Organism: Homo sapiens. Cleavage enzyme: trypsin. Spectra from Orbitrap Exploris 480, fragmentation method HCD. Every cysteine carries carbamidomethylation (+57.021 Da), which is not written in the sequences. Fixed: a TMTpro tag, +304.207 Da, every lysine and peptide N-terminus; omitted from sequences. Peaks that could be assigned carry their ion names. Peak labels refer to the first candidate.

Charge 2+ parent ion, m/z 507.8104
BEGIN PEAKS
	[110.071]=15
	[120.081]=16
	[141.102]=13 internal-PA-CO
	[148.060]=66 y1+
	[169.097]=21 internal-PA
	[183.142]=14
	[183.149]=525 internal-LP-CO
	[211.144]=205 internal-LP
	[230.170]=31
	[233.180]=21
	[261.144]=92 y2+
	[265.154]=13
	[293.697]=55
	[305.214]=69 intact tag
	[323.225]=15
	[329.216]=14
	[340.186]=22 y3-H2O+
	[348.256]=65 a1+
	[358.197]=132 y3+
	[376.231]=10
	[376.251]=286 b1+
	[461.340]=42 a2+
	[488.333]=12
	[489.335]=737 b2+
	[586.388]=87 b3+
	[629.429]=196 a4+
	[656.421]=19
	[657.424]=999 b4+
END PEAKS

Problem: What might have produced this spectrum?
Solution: ALPAPIE
Est. probability: 99%

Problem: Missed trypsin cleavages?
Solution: The peptide contains none.

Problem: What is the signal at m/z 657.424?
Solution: m/z 657.424 represents b4+, namely the first 4 residues (ALPA), charge 1+.